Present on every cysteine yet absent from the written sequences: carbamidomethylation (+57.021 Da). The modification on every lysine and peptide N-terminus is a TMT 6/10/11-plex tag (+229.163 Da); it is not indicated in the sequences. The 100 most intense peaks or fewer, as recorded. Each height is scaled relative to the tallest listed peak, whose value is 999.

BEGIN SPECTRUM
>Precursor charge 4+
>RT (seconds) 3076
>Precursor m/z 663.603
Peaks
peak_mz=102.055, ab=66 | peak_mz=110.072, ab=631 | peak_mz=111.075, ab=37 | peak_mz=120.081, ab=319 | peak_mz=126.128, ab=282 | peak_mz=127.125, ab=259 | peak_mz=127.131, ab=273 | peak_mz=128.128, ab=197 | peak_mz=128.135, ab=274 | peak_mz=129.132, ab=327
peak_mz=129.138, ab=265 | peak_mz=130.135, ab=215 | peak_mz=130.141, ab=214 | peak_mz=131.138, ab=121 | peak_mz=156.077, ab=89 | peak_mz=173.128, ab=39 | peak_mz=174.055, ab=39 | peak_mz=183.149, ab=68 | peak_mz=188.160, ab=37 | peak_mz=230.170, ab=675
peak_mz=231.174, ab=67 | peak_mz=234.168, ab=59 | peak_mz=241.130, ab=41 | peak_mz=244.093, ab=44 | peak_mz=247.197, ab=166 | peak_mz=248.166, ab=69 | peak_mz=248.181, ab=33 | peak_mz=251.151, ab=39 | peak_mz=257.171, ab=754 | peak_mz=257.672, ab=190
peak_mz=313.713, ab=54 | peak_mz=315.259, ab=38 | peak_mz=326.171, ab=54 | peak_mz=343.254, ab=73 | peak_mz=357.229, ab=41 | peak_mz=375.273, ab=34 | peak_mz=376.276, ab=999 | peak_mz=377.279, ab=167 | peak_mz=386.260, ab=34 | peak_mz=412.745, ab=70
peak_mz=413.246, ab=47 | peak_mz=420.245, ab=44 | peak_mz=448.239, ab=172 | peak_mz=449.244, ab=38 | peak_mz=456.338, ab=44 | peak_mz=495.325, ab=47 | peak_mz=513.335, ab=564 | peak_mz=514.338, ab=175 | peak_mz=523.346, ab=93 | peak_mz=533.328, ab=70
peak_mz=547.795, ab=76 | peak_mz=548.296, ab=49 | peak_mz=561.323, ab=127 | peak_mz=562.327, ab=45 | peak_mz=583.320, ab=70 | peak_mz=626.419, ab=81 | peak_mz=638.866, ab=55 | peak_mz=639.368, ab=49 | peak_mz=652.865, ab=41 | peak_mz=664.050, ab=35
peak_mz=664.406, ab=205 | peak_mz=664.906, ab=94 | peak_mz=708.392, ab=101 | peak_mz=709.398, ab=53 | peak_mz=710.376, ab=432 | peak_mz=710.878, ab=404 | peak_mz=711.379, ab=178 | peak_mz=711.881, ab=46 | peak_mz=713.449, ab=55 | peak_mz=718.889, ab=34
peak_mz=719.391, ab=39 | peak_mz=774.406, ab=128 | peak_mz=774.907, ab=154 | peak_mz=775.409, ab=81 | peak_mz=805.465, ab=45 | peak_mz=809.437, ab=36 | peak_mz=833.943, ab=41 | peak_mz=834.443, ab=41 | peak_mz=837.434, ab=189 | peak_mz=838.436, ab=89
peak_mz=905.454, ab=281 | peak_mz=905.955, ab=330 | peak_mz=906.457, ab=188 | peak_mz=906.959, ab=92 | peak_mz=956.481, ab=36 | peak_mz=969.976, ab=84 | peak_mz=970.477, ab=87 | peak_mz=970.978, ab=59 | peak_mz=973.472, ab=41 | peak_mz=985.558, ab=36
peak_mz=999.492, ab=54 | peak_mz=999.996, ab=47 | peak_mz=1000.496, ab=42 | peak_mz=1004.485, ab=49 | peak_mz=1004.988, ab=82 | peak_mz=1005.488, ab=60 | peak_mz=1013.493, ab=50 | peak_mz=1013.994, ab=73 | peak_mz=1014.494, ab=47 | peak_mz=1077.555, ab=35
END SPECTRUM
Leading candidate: W[+31.9898]LFETRPIDQFDESLHK
Estimated confidence: high
Theoretical neutral mass: 2650.3797 Da
Intensity explained: 86%
Backbone bonds with an ion: 13 of 16
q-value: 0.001
Protein: Xin actin-binding repeat-containing protein 2 (Xirp2, Q4U4S6)
Precursor neutral mass: 2650.383 Da
Order taken from the database: T5-R6, P7-I8, F11-D12
Fragment matches: y1 = 376.28 | y2++ = 257.17 | whole tag = 230.17 | imm H = 110.07 | y2 = 513.34 | b9++ = 710.38 | b9++ iso1 = 710.88 | b12++ iso1 = 905.96 | reporter ion = 129.13 | imm F = 120.08 | reporter ion = 126.13 | b12++ = 905.45 | reporter ion = 128.14 | reporter ion = 127.13 | reporter ion = 129.14 | reporter ion = 127.13 | reporter ion = 130.14 | reporter ion = 130.14 | reporter ion = 128.13 | y2++ iso1 = 257.67 | b4 = 837.43 | b12++ iso2 = 906.46 | b9++ iso2 = 711.38 | y2 iso1 = 514.34 | b1 = 448.24 | y1 iso1 = 377.28 | b10++ iso1 = 774.91 | b10++ = 774.41 | b2 = 561.32 | reporter ion = 131.14 | b3 = 708.39 | b12++ iso3 = 906.96 | b4 iso1 = 838.44 | b13++ iso1 = 970.48 | b13++ = 969.98 | b14-H2O++ iso1 = 1004.99 | b10++ iso2 = 775.41 | y3 = 626.42 | b6++ = 547.80 | b14++ iso1 = 1013.99 | a2 = 533.33 | y5-H2O++ = 412.75 | whole tag iso1 = 231.17 | imm E = 102.06 | b14-H2O++ iso2 = 1005.49 | b13++ iso2 = 970.98 | y4 = 713.45 | int. PID = 326.17 | y3++ = 313.71 | b3 iso1 = 709.40 | b14++ = 1013.49 | b6++ iso1 = 548.30 | b14-H2O++ = 1004.49 | y2-H2O = 495.33 | b14++ iso2 = 1014.49 | y5-H2O++ iso1 = 413.25 | b9++ iso3 = 711.88 | b2 iso1 = 562.33 | a1 = 420.25 | int. DQ = 244.09 | b8++ = 652.87 | y4++ = 357.23 | int. LH = 251.15 | b1 iso1 = 449.24 | imm H iso1 = 111.08 | a4 = 809.44 | b6-NH3 = 1077.56

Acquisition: Organism: Mus musculus. Sample conditions: strain: C57BL/6 background; material: tibialis anterior muscle; health: mixed: healthy and Duchenne muscular dystrophy models; multiplexed genotypes: wild type, mdx, mdx52 (3 mice each); fraction: IEF fraction 66. The peptides result from digestion with trypsin. Measured on Q Exactive (HCD).